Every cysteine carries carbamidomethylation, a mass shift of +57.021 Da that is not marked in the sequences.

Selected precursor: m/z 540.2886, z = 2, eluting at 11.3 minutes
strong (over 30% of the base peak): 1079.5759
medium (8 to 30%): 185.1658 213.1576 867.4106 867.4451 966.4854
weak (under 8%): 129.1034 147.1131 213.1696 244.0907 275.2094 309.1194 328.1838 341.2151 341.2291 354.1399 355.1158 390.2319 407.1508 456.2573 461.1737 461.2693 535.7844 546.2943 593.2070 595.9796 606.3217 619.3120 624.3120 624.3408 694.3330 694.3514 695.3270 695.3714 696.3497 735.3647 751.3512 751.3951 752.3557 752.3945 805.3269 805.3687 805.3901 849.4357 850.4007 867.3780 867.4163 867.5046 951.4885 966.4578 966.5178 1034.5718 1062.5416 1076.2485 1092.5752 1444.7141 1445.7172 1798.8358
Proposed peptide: IVDQYADKK [99%]
Modifications: none; Chemical formula: C48H78N12O16; Calculated mass: 1078.5659 Da; Matched intensity: 26%; Cleavages seen: 8 of 8; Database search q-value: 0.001
Peak annotations:
m/z 129.1034: y1-H2O
m/z 147.1131: y1
m/z 185.1658: a2
m/z 213.1576: b2
m/z 275.2094: y2
m/z 328.1838: b3
m/z 390.2319: y3
m/z 461.2693: y4
m/z 606.3217: y5-H2O
m/z 619.3120: b5
m/z 624.3408: y5
m/z 735.3647: y6-NH3
m/z 752.3945: y6
m/z 805.3687: b7
m/z 850.4007: y7-NH3
m/z 867.4163: y7
m/z 966.4854: y8

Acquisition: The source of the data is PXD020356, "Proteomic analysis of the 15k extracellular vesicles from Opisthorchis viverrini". Derived from Opisthorchis viverrini. Conditions of this sample: material: extracellular vesicles pelleting at 15,000 g (microvesicles); extract: EV cargo (luminal) proteins. Digestion protease: trypsin. Recorded on TripleTOF 6600.